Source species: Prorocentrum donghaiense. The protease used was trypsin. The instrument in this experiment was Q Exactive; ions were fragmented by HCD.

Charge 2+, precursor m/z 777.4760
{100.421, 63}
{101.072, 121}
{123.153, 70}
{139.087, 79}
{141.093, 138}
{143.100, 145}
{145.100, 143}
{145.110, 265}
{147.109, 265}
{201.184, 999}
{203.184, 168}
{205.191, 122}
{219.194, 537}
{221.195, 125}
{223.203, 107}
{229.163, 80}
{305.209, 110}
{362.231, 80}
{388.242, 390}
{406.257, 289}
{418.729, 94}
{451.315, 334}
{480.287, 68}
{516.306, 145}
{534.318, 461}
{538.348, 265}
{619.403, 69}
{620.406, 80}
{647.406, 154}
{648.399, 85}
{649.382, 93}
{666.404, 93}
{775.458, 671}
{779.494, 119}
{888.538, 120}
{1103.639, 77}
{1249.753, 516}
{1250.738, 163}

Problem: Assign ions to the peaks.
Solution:
451.315,y1 +K[+304.2054]
538.348,y2 +S
666.404,y3 +Q
779.494,y4 +L
406.257,b1 +[+304.2054]-T
534.318,b2 +Q
647.406,b3 +L
775.458,b4 +Q
888.538,b5 +L
1103.639,b7 +QS
648.399,y3-18
649.382,y3-17
516.306,b2-18
619.403,a3
101.072,Imm-Q
305.209,whole tag

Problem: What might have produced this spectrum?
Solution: {"[+304.2054]-TQLQLQSK[+304.2054]": 0.99}

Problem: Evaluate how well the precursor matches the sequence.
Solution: We calculate m/z 777.4772, so the error is -1.5 ppm.

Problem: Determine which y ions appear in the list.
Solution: y1, y2, y3 and y4.

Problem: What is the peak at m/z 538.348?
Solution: Ion y2 is the peak at m/z 538.348: the last 2 residues (SK), charge 1+.

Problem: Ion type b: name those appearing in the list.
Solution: b1, b2, b3, b4, b5 and b7.